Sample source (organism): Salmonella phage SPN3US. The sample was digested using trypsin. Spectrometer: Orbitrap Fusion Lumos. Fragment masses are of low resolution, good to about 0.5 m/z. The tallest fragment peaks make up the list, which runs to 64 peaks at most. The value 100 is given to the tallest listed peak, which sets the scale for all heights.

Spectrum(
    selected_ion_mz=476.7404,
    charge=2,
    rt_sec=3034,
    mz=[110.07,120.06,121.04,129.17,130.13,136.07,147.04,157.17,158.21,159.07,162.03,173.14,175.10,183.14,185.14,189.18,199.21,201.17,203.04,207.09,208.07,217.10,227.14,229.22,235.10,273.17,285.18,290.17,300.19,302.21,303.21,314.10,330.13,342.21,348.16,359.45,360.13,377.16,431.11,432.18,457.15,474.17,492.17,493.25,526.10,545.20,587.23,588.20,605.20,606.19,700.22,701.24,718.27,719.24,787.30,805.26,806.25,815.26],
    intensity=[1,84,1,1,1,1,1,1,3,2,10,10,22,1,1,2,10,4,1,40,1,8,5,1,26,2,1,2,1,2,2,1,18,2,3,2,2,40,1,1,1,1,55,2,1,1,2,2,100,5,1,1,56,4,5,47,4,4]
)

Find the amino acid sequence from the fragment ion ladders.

The 2+ precursor ion, m/z 476.7404, has neutral mass 951.466 Da.

y series from the C-terminal end, starting value H2O + H+ (19.018):
y1 175.10: +156.08 = R
y3 377.16: +202.06 = a gap, perhaps A + M, or D + S, or T + T
y4 492.17: +115.01 = D
y5 605.20: +113.03 = L/I
y6 718.27: +113.07 = L/I
y7 805.26: +86.99 = S
End of the y ladder to MH+: 147.21 = F

We read the b series from the N-terminus, starting from a proton (1.007):
b2 235.10: +234.09 = a gap, perhaps A + Y, or F + S, or H + P, or M(+15.99) + S
b3 348.16: +113.06 = L/I

What the steps support is FSLLD(202.06 Da)R; they leave the rest open. Leu and Ile weigh the same, so both are written L.

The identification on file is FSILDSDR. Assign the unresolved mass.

202.06 = SD (calculated 202.059)
The whole peptide comes to 951.466 Da, against 951.466 measured.

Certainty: 0.99
Explained peaks: y1-NH3 (158.21), y1 (175.10), a2 (207.09), b2-H2O (217.10), b2 (235.10), y2-NH3 (273.17), b3-H2O (330.13), b3 (348.16), y3-NH3 (360.13), y3 (377.16), y4 (492.17), y4 13C (493.25), y5-NH3 (588.20), y5 (605.20), y5 13C (606.19), y6 (718.27), y6 13C (719.24), y7-H2O (787.30), y7 (805.26), y7 13C (806.25)